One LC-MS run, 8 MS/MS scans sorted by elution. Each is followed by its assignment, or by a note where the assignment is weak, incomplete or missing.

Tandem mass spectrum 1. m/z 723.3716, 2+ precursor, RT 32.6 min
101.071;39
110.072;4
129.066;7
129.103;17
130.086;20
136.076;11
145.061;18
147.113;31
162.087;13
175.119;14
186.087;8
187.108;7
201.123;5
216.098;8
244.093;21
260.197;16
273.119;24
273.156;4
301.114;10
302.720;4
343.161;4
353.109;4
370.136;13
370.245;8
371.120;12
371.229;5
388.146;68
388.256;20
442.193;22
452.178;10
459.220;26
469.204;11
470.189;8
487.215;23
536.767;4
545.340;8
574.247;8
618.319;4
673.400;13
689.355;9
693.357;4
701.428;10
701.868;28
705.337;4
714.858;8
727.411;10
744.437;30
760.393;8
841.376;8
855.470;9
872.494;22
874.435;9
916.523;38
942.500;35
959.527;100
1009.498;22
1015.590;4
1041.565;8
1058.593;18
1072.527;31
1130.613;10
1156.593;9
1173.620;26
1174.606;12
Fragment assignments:
147.113: y1
260.197: y2
545.340: y4
673.400: y5
744.437: y6
872.494: y7
959.527: y8
1058.593: y9
1173.620: y10
145.061: b2
273.119: b3
388.146: b4
487.215: b5
574.247: b6
129.103: y1-H2O
130.086: y1-NH3
371.229: y3-H2O
727.411: y6-NH3
855.470: y7-NH3
942.500: y8-NH3
1041.565: y9-NH3
1156.593: y10-NH3
370.136: b4-H2O
371.120: b4-NH3
469.204: b5-H2O
470.189: b5-NH3
459.220: a5
714.858: prec-NH3^2
186.087: internal GQ
187.108: internal VS
216.098: internal SQ
244.093: internal QD
301.114: internal GQD
343.161: internal QDV
101.071: Q immonium
Best match: SGQDVSQAQRQ(deam)IK, 0.85; or SGQDVSQAQ(deam)RQIK, 0.10; or SGQDVSQAQR(cit)QIK, 0.05
Same sequence; the site is what is uncertain.
Modifications: deamidation on Q11
Precursor neutral mass: 1444.729 Da
Order taken from the database: S1-G2, R10-Q11

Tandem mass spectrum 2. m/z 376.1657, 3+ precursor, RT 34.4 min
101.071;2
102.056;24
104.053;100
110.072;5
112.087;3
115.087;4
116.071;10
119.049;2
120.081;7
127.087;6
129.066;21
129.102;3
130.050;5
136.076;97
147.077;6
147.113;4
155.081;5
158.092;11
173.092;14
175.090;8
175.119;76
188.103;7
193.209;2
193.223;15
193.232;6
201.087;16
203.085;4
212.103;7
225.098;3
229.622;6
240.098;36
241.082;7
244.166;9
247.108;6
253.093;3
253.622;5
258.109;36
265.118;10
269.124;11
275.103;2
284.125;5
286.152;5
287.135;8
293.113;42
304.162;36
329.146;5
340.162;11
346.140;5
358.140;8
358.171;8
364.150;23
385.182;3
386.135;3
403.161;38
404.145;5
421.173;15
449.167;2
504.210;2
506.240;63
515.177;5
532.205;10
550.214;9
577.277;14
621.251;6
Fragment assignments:
175.119: y1
304.162: y2
188.103: y3^2
506.240: y4
253.622: y4^2
577.277: y5
258.109: b2
421.173: b3
550.214: b4
621.251: b5
158.092: y1-NH3
286.152: y2-H2O
287.135: y2-NH3
358.171: y3-NH3
240.098: b2-H2O
241.082: b2-NH3
403.161: b3-H2O
404.145: b3-NH3
532.205: b4-H2O
102.056: a1
173.092: internal EA-CO
175.090: internal AM-CO
201.087: internal EA
203.085: internal AM
265.118: internal YE-CO
275.103: internal YE-H2O
293.113: internal YE
346.140: internal YEA-H2O
364.150: internal YEA
101.071: Q immonium
104.053: M immonium
112.087: R-NH3 immonium
136.076: Y immonium
Best match: EQYEAMAER, 0.99
Modifications: none
Species: Homo sapiens
Precursor neutral mass: 1125.475 Da
Order taken from the database: E1-Q2

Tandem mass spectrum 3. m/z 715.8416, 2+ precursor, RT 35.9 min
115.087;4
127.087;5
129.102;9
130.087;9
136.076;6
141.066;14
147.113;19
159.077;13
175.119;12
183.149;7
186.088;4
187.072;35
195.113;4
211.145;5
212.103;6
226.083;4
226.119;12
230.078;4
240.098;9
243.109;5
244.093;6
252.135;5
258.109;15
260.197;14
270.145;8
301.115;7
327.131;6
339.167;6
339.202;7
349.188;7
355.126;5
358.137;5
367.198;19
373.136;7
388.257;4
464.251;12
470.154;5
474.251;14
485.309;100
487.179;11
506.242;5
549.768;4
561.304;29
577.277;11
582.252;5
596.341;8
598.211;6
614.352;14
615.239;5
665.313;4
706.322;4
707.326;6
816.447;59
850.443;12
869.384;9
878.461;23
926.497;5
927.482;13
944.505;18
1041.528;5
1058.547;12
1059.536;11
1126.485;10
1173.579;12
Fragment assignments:
147.113: y1
260.197: y2
388.257: y3
485.309: y4
614.352: y5
816.447: y7
944.505: y8
1058.547: y9
1173.579: y10
187.072: b2
258.109: b3
373.136: b4
487.179: b5
615.239: b6
129.102: y1-H2O
130.087: y1-NH3
596.341: y5-H2O
926.497: y8-H2O
927.482: y8-NH3
1041.528: y9-NH3
240.098: b3-H2O
355.126: b4-H2O
470.154: b5-NH3
598.211: b6-NH3
159.077: a2
707.326: prec-NH3^2
226.119: internal PQ
230.078: internal N(deam)N
243.109: internal NQ
301.115: internal AN(deam)N
339.202: internal PQL
358.137: internal N(deam)NQ
Best match: ADAN(deam)NQTTEPQLK, 0.95; or ADANN(deam)QTTEPQLK, 0.05
Same sequence; the site is what is uncertain.
Modifications: deamidation on N4
Species: Homo sapiens
Precursor neutral mass: 1429.669 Da
Order taken from the database: A1-D2

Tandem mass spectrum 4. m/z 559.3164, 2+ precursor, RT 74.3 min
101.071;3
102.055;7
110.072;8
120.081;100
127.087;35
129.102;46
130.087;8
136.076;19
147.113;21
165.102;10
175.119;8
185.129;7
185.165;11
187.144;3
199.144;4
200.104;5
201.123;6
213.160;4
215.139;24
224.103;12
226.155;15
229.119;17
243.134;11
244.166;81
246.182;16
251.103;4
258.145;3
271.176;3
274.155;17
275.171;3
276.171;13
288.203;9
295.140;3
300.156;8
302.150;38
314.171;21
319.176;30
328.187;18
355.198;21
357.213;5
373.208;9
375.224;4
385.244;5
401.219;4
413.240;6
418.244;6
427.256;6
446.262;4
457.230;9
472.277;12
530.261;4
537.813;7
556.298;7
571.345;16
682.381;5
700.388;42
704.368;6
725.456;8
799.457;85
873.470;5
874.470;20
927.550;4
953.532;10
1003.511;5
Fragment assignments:
147.113: y1
244.166: y2
373.208: y3
472.277: y4
571.345: y5
700.388: y6
799.457: y7
927.550: y8
319.176: b2
418.244: b3
874.470: b7
129.102: y1-H2O
130.087: y1-NH3
226.155: y2-H2O
355.198: y3-H2O
682.381: y6-H2O
302.150: b2-NH3
401.219: b3-NH3
530.261: b4-NH3
199.144: internal VV
201.123: internal VE-CO
229.119: internal VE
328.187: internal VEV
357.213: internal KVE
427.256: internal VEVV
457.230: internal EVVE
102.055: E immonium
120.081: F immonium
Best match: (carb)-FKVEVVEPK, 0.99
Modifications: carbamylation on the N-terminus
Species: Homo sapiens
Precursor neutral mass: 1116.618 Da
Order taken from the database: none

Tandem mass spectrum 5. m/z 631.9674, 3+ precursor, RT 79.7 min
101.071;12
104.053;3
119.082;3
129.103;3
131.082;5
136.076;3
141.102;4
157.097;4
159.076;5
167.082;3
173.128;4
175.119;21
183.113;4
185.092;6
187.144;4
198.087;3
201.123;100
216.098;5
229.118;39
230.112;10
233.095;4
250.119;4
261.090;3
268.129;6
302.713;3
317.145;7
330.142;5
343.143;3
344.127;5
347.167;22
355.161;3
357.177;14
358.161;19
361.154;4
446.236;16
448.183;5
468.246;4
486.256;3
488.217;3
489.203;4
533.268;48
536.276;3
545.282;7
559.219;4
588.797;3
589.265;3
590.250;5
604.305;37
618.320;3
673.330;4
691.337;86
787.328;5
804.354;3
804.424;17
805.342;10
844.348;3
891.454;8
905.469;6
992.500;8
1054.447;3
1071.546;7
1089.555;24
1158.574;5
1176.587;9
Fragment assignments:
175.119: y1
347.167: y3
446.236: y4
533.268: y5
604.305: y6
691.337: y7
804.424: y8
905.469: y9
992.500: y10
1089.555: y11
545.282: y11^2
1176.587: y12
588.797: y12^2
229.118: b2
358.161: b3
489.203: b4
590.250: b5
805.342: b7
330.142: y3-NH3
673.330: y7-H2O
1071.546: y11-H2O
536.276: y11-H2O^2
1158.574: y12-H2O
787.328: b7-H2O
201.123: a2
129.103: internal VG-CO
131.082: internal SA-CO
157.097: internal VG
159.076: internal SA
167.082: internal SP-H2O
185.092: internal SP
198.087: internal QS-H2O
216.098: internal QS
230.112: internal TQ
233.095: internal MT
261.090: internal Q(deam)M
317.145: internal TQS
343.143: internal MTQ-H2O
361.154: internal MTQ
448.183: internal MTQS
486.256: internal PSTLS
101.071: Q immonium
104.053: M immonium
Best match: DIQ(deam)MTQSPSTLSASVGDR, 0.75; or DIQMTQ(deam)SPSTLSASVGDR, 0.25
Same sequence; the site is what is uncertain.
Precursor neutral mass: 1892.880 Da

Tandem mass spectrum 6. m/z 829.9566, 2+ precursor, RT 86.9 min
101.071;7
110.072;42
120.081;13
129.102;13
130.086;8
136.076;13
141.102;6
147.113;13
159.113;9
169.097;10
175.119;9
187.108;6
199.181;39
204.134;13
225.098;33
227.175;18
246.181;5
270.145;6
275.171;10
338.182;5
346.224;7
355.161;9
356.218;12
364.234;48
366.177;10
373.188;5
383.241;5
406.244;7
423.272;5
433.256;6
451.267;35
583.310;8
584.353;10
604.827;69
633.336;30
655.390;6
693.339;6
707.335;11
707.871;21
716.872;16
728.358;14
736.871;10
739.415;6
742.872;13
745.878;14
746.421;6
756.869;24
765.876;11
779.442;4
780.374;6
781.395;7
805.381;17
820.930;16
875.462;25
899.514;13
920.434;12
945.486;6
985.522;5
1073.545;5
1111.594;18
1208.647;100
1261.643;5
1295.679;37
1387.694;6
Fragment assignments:
175.119: y1
584.353: y5
655.390: y6
899.514: y8
1111.594: y10
1208.647: y11
604.827: y11^2
1295.679: y12
716.872: y13^2
227.175: b2
364.234: b3
451.267: b4
707.871: y13-H2O^2
346.224: b3-H2O
433.256: b4-H2O
199.181: a2
423.272: a4
141.102: internal AP-CO
169.097: internal AP
225.098: internal HS
338.182: internal LHS
101.071: Q immonium
110.072: H immonium
Best match: LLHSPPDMLAPLAQR, 0.99
Modifications: none
Species: Homo sapiens
Precursor neutral mass: 1657.899 Da
Order taken from the database: P6-D7, M8-L9, P11-Q14

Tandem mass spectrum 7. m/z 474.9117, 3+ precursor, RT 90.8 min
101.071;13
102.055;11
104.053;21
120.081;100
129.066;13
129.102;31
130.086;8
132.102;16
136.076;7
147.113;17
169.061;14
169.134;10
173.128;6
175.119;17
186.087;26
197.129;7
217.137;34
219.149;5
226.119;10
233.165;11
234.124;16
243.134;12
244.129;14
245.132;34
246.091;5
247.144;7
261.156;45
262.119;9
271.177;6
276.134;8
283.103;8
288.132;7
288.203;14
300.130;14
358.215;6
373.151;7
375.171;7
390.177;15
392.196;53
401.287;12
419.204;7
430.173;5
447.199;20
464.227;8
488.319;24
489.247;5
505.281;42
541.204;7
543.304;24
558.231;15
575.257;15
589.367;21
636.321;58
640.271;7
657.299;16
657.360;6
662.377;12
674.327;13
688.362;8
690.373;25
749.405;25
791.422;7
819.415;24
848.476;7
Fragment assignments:
147.113: y1
261.156: y2
392.196: y3
505.281: y4
636.321: y5
749.405: y6
848.476: y7
186.087: b2
300.130: b3
447.199: b4
575.257: b5
674.327: b6
129.102: y1-H2O
130.086: y1-NH3
244.129: y2-NH3
375.171: y3-NH3
169.061: b2-NH3
283.103: b3-NH3
430.173: b4-NH3
558.231: b5-NH3
657.299: b6-NH3
419.204: a4
217.137: internal LM-CO
234.124: internal NF-CO
245.132: internal LM
246.091: internal MN
262.119: internal NF
276.134: internal FQ
358.215: internal LMI
390.177: internal QNF
489.247: internal NFQV
101.071: Q immonium
104.053: M immonium
120.081: F immonium
Best match: GQNFQVLMIMNK, 0.99
Modifications: none
Species: Homo sapiens
Precursor neutral mass: 1421.713 Da
Order taken from the database: G1-Q2

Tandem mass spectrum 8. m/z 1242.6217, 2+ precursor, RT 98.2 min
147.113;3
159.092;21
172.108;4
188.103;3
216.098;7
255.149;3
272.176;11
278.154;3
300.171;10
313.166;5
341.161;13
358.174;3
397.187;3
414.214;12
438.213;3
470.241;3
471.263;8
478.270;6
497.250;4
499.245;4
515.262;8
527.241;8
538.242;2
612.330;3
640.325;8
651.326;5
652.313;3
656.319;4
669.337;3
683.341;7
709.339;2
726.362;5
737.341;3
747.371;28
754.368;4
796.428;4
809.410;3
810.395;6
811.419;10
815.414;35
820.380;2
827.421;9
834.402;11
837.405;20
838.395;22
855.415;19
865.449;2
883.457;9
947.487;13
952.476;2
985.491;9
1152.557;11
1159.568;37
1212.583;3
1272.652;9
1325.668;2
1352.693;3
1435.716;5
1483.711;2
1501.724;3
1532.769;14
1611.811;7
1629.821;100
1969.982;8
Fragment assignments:
147.113: y1
278.154: y2
478.270: y4
747.371: y7
834.402: y8
947.487: y9
1159.568: y11
1272.652: y12
1435.716: y13
1532.769: y14
1629.821: y15
815.414: y15^2
1969.982: y18
985.491: y18^2
300.171: b2
414.214: b3
515.262: b4
669.337: b6
855.415: b7
952.476: b8
1212.583: b10
1325.668: b11
1611.811: y15-H2O
397.187: b3-NH3
497.250: b4-H2O
651.326: b6-H2O
652.313: b6-NH3
837.405: b7-H2O
838.395: b7-NH3
272.176: a2
827.421: a7
188.103: internal NT-CO
216.098: internal NT
341.161: internal PGW
358.174: internal PPY
438.213: internal PGWP
471.263: internal PPYL
683.341: internal PPYLPD
159.092: W immonium
Best match: WLNTPGWPPYLPDLSPGDSLMK, 0.99
Modifications: none
Species: Homo sapiens
Precursor neutral mass: 2483.229 Da
Order taken from the database: W1-L2, P5-G6, P12-D13, P16-D18, S19-L20

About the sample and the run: Material from Homo sapiens was analysed. Protease for the digest: trypsin. MS/MS fragmentation: HCD.